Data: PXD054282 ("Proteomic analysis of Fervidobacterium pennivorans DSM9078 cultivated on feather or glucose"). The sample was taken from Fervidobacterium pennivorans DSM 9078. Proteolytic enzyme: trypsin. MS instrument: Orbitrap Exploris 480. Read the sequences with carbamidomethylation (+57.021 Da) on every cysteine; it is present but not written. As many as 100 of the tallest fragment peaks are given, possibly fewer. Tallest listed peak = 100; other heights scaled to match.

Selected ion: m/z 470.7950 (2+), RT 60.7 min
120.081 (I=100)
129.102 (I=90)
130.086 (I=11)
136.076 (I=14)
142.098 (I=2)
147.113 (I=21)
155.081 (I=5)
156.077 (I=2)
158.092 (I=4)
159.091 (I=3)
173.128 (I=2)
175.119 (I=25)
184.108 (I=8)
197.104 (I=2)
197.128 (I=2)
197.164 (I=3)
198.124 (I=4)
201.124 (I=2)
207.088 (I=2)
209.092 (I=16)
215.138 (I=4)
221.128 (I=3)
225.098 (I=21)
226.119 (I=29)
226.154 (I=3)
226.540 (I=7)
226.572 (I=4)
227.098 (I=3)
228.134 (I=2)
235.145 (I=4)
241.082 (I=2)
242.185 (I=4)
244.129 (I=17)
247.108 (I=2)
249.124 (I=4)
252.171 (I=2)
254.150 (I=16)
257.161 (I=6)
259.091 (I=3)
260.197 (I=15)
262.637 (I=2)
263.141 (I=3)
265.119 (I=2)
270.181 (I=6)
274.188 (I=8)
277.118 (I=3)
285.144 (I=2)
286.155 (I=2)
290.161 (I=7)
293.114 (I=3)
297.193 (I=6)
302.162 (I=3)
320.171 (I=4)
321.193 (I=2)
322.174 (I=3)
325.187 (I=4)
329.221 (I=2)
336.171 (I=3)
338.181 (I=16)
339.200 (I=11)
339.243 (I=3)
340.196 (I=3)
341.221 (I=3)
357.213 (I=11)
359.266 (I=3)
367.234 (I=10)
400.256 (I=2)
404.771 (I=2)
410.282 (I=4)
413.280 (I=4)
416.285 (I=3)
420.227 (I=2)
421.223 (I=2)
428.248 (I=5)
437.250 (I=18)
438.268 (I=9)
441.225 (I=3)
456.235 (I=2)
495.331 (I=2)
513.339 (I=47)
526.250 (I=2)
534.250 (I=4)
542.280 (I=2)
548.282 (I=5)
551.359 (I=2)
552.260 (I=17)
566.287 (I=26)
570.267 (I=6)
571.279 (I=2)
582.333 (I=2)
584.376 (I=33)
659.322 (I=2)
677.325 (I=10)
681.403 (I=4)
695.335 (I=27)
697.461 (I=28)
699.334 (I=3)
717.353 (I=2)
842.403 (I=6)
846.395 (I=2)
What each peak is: 129.102 is y1-H2O; 130.086 is y1-NH3; 147.113 is y1; 226.119 is b2-H2O; 242.185 is y2-H2O; 244.129 is b2; 254.150 is b5-H2O²⁺; 260.197 is y2; 270.181 is int GVL; 325.187 is int APGV; 329.221 is a3; 339.200 is b3-H2O; 357.213 is b3; 359.266 is y3; 367.234 is int PGVL; 400.256 is a4; 404.771 is y8-NH3²⁺; 413.280 is y8²⁺; 416.285 is y4; 428.248 is b4; 513.339 is y5; 584.376 is y6; 697.461 is y7
ID: DKLAPGVLK [almost certain, 99%]
Modifications: none
Mass error: +0.1 ppm
Cleavages seen: 8 of 8
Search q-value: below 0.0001
Protein match: ABC-type transport system, periplasmic component/surface lipoprotein (Ferpe_0004, H9U9H4)
Location: 323-331
Species: Fervidobacterium pennivorans
Measured neutral mass: 939.575 Da
Order taken from the database: none